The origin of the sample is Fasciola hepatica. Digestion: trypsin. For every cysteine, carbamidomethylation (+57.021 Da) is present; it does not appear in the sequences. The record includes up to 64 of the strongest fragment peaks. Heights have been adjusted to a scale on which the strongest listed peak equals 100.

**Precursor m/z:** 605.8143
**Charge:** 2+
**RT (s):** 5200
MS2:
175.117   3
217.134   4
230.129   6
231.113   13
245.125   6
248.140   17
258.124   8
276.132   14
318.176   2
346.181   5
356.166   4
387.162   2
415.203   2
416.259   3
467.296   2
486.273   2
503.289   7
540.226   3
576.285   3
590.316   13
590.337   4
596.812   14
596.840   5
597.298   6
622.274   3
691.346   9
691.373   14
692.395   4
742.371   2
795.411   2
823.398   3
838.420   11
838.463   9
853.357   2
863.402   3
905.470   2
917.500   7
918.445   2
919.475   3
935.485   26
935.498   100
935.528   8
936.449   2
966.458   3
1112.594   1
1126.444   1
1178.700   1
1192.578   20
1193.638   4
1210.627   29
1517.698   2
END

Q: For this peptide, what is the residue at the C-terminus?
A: Arginine, symbol R.

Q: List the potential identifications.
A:
1. QFPFTSSLQR - 0.99

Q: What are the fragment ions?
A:
- y1, 175.117
- internal FP-CO, 217.134
- internal FP, 245.125
- a2, 248.140
- b2-H2O, 258.124
- b2, 276.132
- b3-NH3, 356.166
- y3, 416.259
- y4-NH3, 486.273
- y4, 503.289
- y5, 590.316
- precursor-H2O++, 596.812
- precursor-NH3++, 597.298
- y6, 691.373
- y7, 838.420
- y8-H2O, 917.500
- y8-NH3, 918.445
- y8, 935.498